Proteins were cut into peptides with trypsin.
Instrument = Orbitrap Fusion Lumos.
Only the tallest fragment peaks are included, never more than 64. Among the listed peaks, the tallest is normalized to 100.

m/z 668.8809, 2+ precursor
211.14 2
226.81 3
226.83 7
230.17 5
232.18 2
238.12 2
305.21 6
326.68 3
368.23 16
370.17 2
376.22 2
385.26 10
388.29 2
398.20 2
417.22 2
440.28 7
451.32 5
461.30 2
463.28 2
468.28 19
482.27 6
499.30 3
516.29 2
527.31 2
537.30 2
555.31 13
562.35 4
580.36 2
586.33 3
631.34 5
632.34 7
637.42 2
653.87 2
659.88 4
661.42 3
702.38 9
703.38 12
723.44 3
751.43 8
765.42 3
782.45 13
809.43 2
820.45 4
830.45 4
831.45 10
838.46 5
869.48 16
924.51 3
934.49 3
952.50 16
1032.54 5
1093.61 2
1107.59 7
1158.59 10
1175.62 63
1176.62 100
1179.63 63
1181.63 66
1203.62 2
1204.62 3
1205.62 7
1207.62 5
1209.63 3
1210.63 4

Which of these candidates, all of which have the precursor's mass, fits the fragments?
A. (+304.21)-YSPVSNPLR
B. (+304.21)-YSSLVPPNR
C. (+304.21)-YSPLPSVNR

(+304.21)-YSPVSNPLR, choice A. Compare the matched b and y ions: 10 for A, 4 for B and 4 for C.

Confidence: near certain, 99%
Matched peaks: cleaved tag (305.21), y_3-NH3+ (368.23), y_3+ (385.26), int(PVSN) (398.20), a_1+ (440.28), b_1+ (468.28), y_4-NH3+ (482.27), y_4+ (499.30), a_2+ (527.31), b_2-H2O+ (537.30), b_2+ (555.31), y_5+ (586.33), prec-H2O++ (659.88), a_4+ (723.44), b_4+ (751.43), y_7-NH3+ (765.42), y_7+ (782.45), b_5-H2O+ (820.45), b_5+ (838.46), y_8+ (869.48), a_6+ (924.51), b_6-H2O+ (934.49), b_6+ (952.50)
Probably mixed in: (+304.21)-YYAPGTNVGGTVVGGQR (3+, m/z 667.36): y_4+ (417.22), y_5+ (516.29), b_2+ (631.34), b_3+ (702.38), y_9+ (830.45)